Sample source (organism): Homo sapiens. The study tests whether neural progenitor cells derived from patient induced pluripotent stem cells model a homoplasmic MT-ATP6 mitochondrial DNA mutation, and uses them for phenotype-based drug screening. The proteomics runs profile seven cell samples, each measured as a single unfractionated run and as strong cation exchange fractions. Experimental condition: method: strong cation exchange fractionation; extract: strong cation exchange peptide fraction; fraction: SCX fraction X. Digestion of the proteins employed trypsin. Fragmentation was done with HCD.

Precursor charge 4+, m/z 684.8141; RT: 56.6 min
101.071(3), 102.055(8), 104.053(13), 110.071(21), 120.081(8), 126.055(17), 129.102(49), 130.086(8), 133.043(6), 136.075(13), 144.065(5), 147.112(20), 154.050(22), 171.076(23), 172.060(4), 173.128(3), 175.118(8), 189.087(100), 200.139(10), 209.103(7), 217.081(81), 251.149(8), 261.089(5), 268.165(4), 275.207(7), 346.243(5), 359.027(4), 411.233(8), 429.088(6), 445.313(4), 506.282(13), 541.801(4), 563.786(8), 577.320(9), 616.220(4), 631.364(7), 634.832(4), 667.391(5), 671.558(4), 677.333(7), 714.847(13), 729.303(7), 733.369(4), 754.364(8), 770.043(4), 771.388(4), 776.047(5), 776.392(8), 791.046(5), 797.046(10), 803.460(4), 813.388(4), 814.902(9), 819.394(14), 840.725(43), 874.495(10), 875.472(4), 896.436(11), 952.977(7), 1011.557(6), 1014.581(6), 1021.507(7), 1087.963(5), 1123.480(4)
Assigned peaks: 147.112 y1 +K, 275.207 y2 +K, 346.243 y3 +A, 445.313 y4 +V, 803.460 y7 +QTE, 874.495 y8 +A, 1011.557 y9 +H, 506.282 y9^2, 541.801 y10^2 +A, 577.320 y11^2 +A, 634.832 y12^2 +D, 714.847 y13^2 +C[+57.0215], 771.388 y14^2 +L, 814.902 y15^2 +S, 896.436 y16^2 +Y, 952.977 y17^2 +L, 1021.507 y18^2 +H, 797.046 y21^3 +EM[+15.9949]A, 840.725 y22^3 +M, 217.081 b2 +SE, 129.102 y1-H2O, 130.086 y1-NH3, 189.087 a2, 200.139 internal-AK, 209.103 internal-AH, 251.149 internal-HL, 261.089 internal-EM, 101.071 imm(Q), 102.055 imm(E), 104.053 imm(M), 110.071 imm(H), 133.043 imm(C(cam)), 136.075 imm(Y)
Proposed peptide: SEMEM[+15.9949]AHLYSLC[+57.0215]DAAHAQTEVAKK, favoured / SEM[+15.9949]EMAHLYSLC[+57.0215]DAAHAQTEVAKK, outside chance